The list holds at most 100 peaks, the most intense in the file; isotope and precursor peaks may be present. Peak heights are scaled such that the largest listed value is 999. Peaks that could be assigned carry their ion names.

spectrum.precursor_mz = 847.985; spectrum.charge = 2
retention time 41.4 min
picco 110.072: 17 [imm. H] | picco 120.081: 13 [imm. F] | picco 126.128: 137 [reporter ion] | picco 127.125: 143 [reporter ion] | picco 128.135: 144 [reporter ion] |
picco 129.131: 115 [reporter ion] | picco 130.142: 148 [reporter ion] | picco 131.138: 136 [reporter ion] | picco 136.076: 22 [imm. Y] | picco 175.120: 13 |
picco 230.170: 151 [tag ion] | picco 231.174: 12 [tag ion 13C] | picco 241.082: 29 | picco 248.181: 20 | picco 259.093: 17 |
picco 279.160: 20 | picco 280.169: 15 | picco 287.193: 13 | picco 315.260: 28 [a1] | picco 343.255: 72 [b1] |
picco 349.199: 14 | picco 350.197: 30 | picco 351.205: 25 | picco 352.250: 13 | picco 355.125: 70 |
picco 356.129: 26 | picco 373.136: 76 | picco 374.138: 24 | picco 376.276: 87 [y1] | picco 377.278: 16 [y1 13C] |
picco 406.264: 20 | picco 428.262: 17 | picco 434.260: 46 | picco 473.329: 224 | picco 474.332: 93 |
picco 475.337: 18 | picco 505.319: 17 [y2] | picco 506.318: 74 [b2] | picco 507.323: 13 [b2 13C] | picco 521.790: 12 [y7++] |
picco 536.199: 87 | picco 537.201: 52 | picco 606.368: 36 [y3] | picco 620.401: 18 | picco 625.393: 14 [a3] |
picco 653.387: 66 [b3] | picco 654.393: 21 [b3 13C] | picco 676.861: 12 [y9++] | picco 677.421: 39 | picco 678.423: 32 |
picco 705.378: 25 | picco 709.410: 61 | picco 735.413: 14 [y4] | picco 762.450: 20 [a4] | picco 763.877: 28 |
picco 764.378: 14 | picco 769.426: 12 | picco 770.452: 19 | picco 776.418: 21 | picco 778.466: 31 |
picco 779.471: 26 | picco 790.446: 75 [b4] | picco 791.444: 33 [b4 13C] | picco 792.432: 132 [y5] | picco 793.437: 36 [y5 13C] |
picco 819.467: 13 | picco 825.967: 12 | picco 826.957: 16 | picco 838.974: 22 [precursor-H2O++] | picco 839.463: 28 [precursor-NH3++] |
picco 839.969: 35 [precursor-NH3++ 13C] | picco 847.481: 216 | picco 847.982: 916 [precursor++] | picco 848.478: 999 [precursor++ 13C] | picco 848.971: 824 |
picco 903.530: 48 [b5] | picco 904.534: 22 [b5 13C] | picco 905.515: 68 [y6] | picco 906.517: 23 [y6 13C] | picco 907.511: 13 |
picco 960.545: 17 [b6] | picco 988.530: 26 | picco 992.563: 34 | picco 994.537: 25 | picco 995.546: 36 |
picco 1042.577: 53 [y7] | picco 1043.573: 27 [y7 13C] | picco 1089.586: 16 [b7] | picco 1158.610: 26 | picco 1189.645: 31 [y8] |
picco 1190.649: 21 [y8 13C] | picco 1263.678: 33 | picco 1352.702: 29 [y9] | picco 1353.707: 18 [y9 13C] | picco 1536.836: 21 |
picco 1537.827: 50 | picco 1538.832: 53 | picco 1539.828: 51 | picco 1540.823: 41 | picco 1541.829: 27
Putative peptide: [TMT6plex]-LYFHIGETEK[TMT6plex] (99%)
Theoretical neutral mass: 1693.9445 Da
Explained intensity: 60%
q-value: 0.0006
Observed mass: 1693.955 Da
Specificity: one end was not made by the enzyme
Stretches of unproven order: none

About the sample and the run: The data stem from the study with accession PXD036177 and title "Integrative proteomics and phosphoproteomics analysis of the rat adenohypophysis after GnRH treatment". Origin (species): Rattus norvegicus. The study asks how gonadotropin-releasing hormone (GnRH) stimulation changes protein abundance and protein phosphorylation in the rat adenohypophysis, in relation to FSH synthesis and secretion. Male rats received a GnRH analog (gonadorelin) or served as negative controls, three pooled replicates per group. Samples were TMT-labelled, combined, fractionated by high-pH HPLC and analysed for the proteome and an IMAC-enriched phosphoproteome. Experimental condition: material: adenohypophysis; multiplexed conditions: negative control and GnRH (gonadorelin) treated. The digestion used trypsin. Instrument and fragmentation method: Q Exactive HF, HCD.